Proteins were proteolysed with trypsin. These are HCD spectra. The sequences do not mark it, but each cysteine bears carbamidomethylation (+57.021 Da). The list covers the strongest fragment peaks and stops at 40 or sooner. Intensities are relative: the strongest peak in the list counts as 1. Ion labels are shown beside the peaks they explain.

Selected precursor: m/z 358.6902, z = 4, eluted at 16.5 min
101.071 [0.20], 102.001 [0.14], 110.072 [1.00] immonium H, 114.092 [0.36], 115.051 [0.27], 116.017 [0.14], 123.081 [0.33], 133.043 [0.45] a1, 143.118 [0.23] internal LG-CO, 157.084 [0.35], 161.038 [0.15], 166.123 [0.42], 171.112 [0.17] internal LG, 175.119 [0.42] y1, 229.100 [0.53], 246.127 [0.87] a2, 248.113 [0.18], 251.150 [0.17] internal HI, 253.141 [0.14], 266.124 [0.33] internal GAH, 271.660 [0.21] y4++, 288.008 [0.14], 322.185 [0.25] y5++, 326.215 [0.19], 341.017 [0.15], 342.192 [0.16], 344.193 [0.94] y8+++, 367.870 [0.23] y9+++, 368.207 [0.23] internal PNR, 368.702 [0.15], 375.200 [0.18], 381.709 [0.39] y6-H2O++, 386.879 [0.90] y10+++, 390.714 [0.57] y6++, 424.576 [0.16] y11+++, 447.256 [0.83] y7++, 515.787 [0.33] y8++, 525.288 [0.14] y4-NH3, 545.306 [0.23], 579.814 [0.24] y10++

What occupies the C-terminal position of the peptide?
R, that is, arginine.

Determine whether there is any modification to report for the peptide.
None to report.

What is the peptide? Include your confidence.
CLGAHIHTPNRR [0.99]

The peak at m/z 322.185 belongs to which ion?
m/z 322.185 = y5++; the last 5 residues (TPNRR), charge 2+.

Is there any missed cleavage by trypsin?
Missed sites: 1, after R11.